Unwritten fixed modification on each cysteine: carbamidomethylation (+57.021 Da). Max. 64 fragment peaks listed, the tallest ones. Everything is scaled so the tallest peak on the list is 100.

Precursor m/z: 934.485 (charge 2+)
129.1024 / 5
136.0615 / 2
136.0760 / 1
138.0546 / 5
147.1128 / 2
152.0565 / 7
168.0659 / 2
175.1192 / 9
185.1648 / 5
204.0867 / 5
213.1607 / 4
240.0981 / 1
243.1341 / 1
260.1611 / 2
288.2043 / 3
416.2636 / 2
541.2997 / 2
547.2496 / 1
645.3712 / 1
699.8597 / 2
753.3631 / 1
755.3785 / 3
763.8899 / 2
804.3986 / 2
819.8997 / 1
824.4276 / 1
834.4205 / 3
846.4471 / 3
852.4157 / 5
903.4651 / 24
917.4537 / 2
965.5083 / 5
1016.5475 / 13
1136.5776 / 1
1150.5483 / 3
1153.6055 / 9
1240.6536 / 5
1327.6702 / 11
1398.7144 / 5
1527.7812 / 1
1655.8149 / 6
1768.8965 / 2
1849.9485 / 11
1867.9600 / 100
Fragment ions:
175.1192,y1+
416.2636,y4+
645.3712,y6+
846.4471,y8+
903.4651,y9+
1016.5475,y10+
1153.6055,y11+
1240.6536,y12+
1327.6702,y13+
1398.7144,y14+
699.8597,y14++
763.8899,y15++
1655.8149,y16+
1768.8965,y17+
213.1607,b2+
541.2997,b5+
852.4157,b8+
965.5083,b9+
1136.5776,b11+
755.3785,y15-NH3++
819.8997,y16-NH3++
834.4205,b8-H2O+
185.1648,a2+
824.4276,a8+
1867.9600,p+
243.1341,LE internal
Possible sequences:
1. VLEQASSHIGNSTQAAVR (confidence 99%)
Calculated monoisotopic mass: 1866.9548 Da; Cleavages seen: 14 of 17; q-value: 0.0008; From protein: Atlastin-3 (Atl3, Q91YH5); Location: 510-527; Organism: Mus musculus; Precursor neutral mass: 1866.955 Da; Termini: one end was not made by the enzyme; Order taken from the database: T13-Q14, A15-V17

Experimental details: The sample was obtained from Mus musculus. Sample details: strain: NOD; material: pancreatic islets. Digested with trypsin. Recorded on timsTOF. Processing: isotope clusters collapsed and converted to charge 1; other peaks left as measured.